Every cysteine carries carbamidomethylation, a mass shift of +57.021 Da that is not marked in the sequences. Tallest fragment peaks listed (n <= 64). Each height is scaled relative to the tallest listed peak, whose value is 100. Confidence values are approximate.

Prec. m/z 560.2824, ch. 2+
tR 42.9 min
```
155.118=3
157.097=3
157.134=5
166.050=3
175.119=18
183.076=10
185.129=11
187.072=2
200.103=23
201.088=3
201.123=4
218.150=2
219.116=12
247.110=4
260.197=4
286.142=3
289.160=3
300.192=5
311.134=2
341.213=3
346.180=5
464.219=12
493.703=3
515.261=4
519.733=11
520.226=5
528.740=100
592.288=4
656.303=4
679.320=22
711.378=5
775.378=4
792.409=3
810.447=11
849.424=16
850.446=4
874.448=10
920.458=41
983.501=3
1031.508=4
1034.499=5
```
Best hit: AQAGISSMQAR
Estimated probability: 0.99
Modifications: none
Formula: C44H78N16O16S
Calculated mass: 1118.5502 Da
Intensity explained: 36%
Cleavages seen: 6 of 10
Source protein: Mechanosensitive channel MscK (PA5022, Q9HUE7)
Residues: 154-164
Protein's organism: Pseudomonas aeruginosa
Residues whose order the peaks leave open: A1-Q2, S7-A10
Fragment matches: y_1 175.119, b_2-NH3 183.076, b_2 200.103, b_4-NH3 311.134, y_5 592.288, y_6 679.320, y_7-NH3 775.378, y_7 792.409, y_8 849.424, y_9 920.458

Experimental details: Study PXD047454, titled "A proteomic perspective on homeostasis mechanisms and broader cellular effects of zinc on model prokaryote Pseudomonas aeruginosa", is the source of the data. The material is from Pseudomonas aeruginosa PAO1. Conditions of this sample: material: cells; medium: M9 minimal medium; time: 16 h (mid-log phase). The proteins had been digested by trypsin. Tandem mass spectra were obtained on Q Exactive.